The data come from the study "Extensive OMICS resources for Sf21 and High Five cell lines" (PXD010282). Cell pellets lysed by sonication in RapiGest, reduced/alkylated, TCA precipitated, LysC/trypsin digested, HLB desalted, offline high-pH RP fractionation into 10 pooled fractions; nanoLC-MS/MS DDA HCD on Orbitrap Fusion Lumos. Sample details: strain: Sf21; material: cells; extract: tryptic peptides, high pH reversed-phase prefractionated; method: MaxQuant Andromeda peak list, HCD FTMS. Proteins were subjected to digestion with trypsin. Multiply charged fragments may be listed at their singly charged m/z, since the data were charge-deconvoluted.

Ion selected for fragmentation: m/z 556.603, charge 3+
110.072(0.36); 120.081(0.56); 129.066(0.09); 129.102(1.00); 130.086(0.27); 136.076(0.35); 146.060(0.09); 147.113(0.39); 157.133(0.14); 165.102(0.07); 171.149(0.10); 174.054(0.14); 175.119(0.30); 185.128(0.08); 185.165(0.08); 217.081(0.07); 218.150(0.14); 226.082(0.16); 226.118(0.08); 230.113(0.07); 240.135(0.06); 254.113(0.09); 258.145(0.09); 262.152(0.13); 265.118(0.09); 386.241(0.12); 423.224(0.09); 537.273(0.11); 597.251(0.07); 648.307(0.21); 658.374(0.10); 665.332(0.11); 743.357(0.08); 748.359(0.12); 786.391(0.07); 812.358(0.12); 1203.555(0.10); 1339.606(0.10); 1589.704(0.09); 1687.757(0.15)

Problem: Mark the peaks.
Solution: 120.081 = F immonium | 129.102 = y1-H2O | 130.086 = y1-NH3 | 147.113 = y1 | 258.145 = y2-H2O | 423.224 = y3 | 537.273 = y4 | 648.307 = y5-NH3 | 665.332 = y5 | 743.357 = b6 | 748.359 = y6-CH4SO | 812.358 = y6

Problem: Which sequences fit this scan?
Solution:
* LKDEEQLM[Oxidation]QNFEK	99%

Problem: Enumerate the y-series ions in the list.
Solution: y1, y3, y4, y5 and y6.

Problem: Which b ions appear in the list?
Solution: b6.

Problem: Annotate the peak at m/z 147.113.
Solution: m/z 147.113 = y1; the last residue (K), charge 1+.

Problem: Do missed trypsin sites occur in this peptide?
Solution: 1 left uncut: after K2.